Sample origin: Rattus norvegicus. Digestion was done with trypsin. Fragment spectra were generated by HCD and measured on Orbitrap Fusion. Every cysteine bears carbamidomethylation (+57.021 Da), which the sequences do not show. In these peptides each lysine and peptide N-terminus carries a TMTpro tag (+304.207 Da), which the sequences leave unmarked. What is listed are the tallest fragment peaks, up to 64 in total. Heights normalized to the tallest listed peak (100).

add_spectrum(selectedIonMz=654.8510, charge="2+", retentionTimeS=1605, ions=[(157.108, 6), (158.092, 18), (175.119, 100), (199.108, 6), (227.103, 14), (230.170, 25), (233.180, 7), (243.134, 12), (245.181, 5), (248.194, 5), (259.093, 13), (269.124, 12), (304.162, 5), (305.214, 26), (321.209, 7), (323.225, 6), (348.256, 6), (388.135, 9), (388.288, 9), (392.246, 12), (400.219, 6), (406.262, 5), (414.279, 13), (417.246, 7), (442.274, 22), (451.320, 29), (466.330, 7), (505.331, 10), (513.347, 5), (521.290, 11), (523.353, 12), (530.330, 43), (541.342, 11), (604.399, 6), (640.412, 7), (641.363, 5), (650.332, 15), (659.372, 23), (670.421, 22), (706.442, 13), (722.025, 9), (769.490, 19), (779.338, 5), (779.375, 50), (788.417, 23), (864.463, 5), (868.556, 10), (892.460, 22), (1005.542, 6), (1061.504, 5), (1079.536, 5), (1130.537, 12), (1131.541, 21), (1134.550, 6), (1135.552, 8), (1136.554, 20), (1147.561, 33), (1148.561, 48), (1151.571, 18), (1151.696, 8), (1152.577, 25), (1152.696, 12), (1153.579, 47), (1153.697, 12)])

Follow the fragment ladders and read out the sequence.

Precursor neutral mass is 1307.687 Da (m/z 654.8510, charge state 2+).

y series read C-terminus first; origin at water plus a proton (19.018):
y1 175.119: +156.101 = R
y2 304.162: +129.043 = E
y3 417.246: +113.084 = L/I
y4 530.330: +113.084 = L/I
y5 659.372: +129.042 = E
y6 788.417: +129.045 = E
Delta mass, final y ion to intact peptide (MH+): 520.28 = tentatively D + T, or E + S, after taking off the terminal +304.21, order unknown

From the N-terminus, the b series, with one proton (1.007) as its origin:
b1 392.246: +391.239 = S with the terminal +304.21
b2 521.290: +129.044 = E
b3 650.332: +129.042 = E
b4 779.375: +129.043 = E
b5 892.460: +113.085 = L/I
b6 1005.542: +113.082 = L/I
Step from the last b ion to MH+ less water: 285.14 = tentatively E + R, or V + W, order unknown

SEEELLER is the matched peptide, and its calculated mass is 1307.689 Da. Telling L from I takes more than these masses.

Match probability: 0.99
Annotated peaks: [(175.119, "y1"), (779.375, "b4"), (530.330, "y4"), (305.214, "intact tag"), (659.372, "y5"), (788.417, "y6"), (892.460, "b5"), (158.092, "y1-NH3"), (650.332, "b3"), (392.246, "b1"), (521.290, "b2"), (388.135, "internal EEE"), (417.246, "y3"), (400.219, "y3-NH3"), (157.108, "y1-H2O"), (1005.542, "b6"), (864.463, "a5"), (641.363, "y5-H2O"), (304.162, "y2")]